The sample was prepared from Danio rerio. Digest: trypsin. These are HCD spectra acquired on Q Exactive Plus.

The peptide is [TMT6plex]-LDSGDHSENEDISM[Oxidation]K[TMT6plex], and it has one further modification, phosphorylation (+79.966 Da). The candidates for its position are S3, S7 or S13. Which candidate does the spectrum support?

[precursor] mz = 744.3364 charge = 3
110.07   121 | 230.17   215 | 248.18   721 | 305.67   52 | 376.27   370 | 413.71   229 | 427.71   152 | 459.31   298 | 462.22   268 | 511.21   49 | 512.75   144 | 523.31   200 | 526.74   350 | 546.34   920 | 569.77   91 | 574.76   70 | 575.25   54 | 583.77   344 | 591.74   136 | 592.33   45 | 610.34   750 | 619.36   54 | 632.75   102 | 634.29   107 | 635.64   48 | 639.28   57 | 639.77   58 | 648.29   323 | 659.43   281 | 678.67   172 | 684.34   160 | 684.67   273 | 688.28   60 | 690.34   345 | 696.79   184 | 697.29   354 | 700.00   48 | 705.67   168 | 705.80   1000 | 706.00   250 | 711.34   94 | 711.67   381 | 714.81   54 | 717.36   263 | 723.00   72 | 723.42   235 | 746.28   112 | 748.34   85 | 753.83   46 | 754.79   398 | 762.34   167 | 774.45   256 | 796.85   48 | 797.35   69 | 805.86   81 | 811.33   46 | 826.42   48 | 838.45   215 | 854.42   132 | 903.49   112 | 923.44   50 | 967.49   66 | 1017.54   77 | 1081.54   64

Position of the modification: S7. Written out: [TMT6plex]-LDSGDHS[Phospho]ENEDISM[Oxidation]K[TMT6plex]. The site that agrees with b(6)^2 at 427.71, b(5) at 717.36 and b(6) at 854.42 is S7 and not S3. Evidence: y(3) at 610.34, y(4) at 723.42 and b(11)^2 at 754.79. Fits S7. Does not fit S13.

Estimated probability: 99%
Annotated peaks: {"b(11)-H3PO4^2": 705.80, "y(3)-CH4SO": 546.34, "y(3)": 610.34, "b(11)^2": 754.79, "precursor-H3PO4^3": 711.67, "y(1)": 376.27, "b(8)-H3PO4^2": 526.74, "b(9)-H3PO4^2": 583.77, "b(10)-H3PO4^2": 648.29, "y(2)-CH4SO": 459.31, "y(4)-CH4SO": 659.43, "b(7)-H3PO4^2": 462.22, "b(5)": 717.36, "y(5)-CH4SO": 774.45, "y(4)": 723.42, "intact tag": 230.17, "y(5)": 838.45, "y(2)": 523.31, "b(12)-H3PO4^2": 762.34, "b(6)^2": 427.71, "b(6)": 854.42, "immonium H": 110.07, "y(6)-CH4SO": 903.49, "b(11)-NH3^2": 746.28, "b(9)^2": 632.75, "b(13)-H3PO4^2": 805.86, "y(7)-CH4SO": 1017.54, "precursor-CH4SO^3": 723.00, "y(6)": 967.49, "y(7)": 1081.54, "y(3)^2": 305.67, "b(7)-H3PO4": 923.44, "b(7)^2": 511.21, "a(6)": 826.42, "b(12)^2": 811.33, "y(3)-H2O": 592.33}